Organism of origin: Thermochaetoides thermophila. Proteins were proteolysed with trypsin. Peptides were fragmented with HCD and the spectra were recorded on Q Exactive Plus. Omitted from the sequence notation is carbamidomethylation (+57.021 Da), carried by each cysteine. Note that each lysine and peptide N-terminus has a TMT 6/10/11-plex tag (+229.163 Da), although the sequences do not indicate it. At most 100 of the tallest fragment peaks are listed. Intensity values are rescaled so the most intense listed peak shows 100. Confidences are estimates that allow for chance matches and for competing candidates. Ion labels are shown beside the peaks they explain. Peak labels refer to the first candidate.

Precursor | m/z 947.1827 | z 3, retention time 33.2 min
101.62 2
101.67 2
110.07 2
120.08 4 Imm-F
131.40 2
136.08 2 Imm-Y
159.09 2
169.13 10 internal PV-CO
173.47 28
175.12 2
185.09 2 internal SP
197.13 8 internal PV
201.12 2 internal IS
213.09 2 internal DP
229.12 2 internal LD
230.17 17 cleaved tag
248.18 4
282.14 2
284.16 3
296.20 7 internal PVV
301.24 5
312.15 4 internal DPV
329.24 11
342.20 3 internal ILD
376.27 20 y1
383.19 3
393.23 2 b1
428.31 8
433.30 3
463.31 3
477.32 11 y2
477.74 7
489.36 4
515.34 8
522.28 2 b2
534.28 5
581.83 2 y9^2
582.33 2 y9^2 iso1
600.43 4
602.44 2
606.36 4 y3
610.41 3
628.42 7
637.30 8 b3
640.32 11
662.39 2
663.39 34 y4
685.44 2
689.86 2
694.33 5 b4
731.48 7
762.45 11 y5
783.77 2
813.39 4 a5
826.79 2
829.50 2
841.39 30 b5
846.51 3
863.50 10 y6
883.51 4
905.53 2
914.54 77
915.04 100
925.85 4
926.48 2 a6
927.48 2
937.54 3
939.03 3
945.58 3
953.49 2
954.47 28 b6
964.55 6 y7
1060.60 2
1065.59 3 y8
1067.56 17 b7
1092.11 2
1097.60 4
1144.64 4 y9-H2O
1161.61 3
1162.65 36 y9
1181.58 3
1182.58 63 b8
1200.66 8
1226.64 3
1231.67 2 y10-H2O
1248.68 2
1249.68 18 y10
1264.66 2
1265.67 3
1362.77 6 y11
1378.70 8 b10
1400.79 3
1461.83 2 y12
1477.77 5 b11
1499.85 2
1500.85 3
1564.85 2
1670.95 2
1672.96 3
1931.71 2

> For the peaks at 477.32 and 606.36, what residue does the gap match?
That is a gap of 129.04, so it matches glutamate (E) (residue mass 129.04).

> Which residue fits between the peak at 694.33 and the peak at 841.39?
The residue mass of phenylalanine (F) is 147.07, which matches the gap of 147.06.

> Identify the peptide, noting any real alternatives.
YEN[Deamidated]GFILDPVVISPTTTVGETK (confident)

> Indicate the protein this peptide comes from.
Inosine-5'-monophosphate dehydrogenase (CTHT_0060430, G0SF13, Chaetomium thermophilum), residues 129 to 150.